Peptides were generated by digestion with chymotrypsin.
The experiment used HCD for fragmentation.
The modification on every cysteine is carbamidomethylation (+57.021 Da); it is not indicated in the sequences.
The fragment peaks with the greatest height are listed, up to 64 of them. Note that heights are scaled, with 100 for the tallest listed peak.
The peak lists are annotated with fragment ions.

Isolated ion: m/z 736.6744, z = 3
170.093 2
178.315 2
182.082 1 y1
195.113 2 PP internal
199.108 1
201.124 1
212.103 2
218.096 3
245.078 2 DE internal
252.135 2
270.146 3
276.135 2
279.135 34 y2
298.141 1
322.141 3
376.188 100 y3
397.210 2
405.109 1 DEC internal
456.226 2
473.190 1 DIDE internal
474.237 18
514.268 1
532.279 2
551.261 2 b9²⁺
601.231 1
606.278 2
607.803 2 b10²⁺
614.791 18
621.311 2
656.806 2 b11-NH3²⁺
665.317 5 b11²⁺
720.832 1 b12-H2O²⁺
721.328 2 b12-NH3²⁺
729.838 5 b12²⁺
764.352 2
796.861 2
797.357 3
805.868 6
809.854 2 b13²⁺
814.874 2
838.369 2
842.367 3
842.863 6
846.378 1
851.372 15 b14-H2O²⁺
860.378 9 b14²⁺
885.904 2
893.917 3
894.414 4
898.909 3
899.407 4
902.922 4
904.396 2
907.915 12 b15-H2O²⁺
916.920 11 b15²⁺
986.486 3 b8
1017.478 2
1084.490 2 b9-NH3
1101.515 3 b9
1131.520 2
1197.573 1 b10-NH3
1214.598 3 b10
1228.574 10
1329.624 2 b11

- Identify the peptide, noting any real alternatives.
  QKRGEQCVDIDECTIPPY
Reliability: confident

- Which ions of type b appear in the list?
  b8, b9, b10, b11, b12, b13, b14 and b15.

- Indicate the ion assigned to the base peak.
  At m/z 376.188 the ion is y3, which denotes the last 3 residues (PPY), charge 1+.

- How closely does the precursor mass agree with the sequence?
  The calculated value is m/z 736.6735, and the resulting error is +1.2 ppm.

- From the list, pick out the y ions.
  y1, y2 and y3.